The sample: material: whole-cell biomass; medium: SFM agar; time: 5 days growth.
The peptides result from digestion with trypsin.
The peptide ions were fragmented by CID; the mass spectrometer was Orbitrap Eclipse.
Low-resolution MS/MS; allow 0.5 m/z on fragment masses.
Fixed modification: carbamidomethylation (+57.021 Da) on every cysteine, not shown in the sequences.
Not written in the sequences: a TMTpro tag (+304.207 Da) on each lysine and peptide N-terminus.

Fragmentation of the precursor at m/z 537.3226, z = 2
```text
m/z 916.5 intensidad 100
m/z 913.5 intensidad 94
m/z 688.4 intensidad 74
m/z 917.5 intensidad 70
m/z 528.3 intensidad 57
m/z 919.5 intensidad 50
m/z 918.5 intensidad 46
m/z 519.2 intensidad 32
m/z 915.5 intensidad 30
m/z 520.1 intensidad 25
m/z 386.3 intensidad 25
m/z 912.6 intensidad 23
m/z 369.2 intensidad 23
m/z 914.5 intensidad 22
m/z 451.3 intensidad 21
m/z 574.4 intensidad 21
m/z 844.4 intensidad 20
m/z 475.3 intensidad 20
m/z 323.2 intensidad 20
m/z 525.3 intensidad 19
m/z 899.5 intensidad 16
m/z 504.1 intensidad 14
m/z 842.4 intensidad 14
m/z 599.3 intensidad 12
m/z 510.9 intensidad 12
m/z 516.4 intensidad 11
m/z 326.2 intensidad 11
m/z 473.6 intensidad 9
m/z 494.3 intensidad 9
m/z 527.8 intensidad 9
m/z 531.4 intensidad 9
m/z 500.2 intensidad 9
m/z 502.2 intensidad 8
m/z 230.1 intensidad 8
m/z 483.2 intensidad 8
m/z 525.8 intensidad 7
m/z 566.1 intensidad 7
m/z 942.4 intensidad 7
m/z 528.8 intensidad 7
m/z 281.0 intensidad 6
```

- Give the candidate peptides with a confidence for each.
  GLVNPGGR [99%]

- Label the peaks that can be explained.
  386.3 → y4
500.2 → y5
599.3 → y6
475.3 → b2
574.4 → b3
688.4 → b4
842.4 → b6
899.5 → b7
369.2 → y4-17
483.2 → y5-17
528.3 → p-18^2

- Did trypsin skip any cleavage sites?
  The peptide contains none.

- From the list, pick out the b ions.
  b2, b3, b4, b6 and b7.

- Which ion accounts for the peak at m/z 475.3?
  m/z 475.3: b2, the first 2 residues (GL), charge 1+.

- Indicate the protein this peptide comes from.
  Methyltransferase domain-containing protein (KY5_2294, A0A291Q6T1), residues 107 to 114.